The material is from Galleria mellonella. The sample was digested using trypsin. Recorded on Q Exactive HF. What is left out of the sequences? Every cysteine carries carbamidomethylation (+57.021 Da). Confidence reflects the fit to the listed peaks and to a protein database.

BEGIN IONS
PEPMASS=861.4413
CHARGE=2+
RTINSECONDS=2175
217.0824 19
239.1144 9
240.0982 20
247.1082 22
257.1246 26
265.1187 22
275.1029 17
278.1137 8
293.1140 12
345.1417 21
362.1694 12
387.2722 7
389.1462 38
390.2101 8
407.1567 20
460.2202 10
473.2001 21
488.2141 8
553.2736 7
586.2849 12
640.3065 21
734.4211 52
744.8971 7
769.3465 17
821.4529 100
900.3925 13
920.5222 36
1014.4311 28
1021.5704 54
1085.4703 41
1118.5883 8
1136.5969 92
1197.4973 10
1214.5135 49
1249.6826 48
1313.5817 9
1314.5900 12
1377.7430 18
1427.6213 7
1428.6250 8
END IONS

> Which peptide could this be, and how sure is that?
#1 SEQQLDTVSPSYIVR 0.99

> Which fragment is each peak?
y(3) (387.2722) | y(6) (734.4211) | y(7) (821.4529) | y(8) (920.5222) | y(9) (1021.5704) | y(10) (1136.5969) | y(11) (1249.6826) | y(12) (1377.7430) | b(2) (217.0824) | b(3) (345.1417) | b(4) (473.2001) | b(5) (586.2849) | y(10)-H2O (1118.5883) | y(13)-NH3^2 (744.8971) | int(QQ) (257.1246)

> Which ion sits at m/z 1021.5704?
That peak, m/z 1021.5704, is y(9): the last 9 residues (TVSPSYIVR), charge 1+.

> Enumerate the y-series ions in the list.
y3, y6, y7, y8, y9, y10, y11 and y12.

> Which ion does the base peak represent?
m/z 821.4529 = y(7); the last 7 residues (SPSYIVR), charge 1+.

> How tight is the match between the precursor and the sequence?
Calculation gives m/z 861.4389, hence an error of +2.8 ppm.